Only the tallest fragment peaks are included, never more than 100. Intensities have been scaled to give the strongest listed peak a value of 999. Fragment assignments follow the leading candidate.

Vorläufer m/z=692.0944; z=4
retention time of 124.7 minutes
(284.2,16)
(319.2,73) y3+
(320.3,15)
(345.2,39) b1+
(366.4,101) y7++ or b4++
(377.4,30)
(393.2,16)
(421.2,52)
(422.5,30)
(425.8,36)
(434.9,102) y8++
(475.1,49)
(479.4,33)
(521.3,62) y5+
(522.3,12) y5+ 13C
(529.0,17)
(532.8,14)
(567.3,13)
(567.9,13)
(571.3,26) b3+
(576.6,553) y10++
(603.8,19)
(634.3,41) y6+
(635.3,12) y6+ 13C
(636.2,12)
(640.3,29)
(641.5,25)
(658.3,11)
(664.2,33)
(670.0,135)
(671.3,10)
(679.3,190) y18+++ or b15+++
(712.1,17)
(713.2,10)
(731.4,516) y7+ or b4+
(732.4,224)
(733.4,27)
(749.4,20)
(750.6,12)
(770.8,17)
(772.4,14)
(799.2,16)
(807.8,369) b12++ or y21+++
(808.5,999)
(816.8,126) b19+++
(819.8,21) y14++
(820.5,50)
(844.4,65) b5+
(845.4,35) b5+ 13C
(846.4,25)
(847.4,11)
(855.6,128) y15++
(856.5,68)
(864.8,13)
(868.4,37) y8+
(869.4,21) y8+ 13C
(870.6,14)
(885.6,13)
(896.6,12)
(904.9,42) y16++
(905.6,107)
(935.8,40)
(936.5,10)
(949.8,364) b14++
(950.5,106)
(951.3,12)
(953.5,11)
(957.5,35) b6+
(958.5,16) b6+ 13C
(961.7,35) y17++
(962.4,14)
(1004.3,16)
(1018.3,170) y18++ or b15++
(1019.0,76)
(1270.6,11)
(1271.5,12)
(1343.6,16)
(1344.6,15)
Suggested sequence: [+229.1629]-DPEC[+57.0215]LLVATDRDPWHPLSDGSR - 99%
PTMs: a TMT 6/10/11-plex tag on the N-terminus and carbamidomethylation on C4 | Chemical formula: C116[13C]4H186N33[15N]O39S | Calculated monoisotopic mass: 2764.3442 Da | Precursor error: +1.6 ppm | Intensity explained: 55% | Bond coverage: 11 of 21 | Source protein: Chronophin (PDXP, Q96GD0) | Taxon: Homo sapiens | Measured neutral mass: 2764.348 Da | Order not fixed by the main ion series: P2-E3, C4-L5, T9-D12, P13-W14, H15-P16, S18-D19, G20-R22

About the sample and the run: Biological source: Homo sapiens. Experimental condition: run type: fraction series; strain: Jurkat; material: cells; health: T-cell acute lymphoblastic leukemia cell line; time: 4 hours; tmt channels: vehicle (DMSO) x3, ALV1 1 µM, ALV2 1 µM; fraction: 2. The peptides result from digestion with trypsin. For these measurements the instrument was Orbitrap Fusion Lumos and fragmentation was done by CID. Fragment tolerance: 0.5 m/z.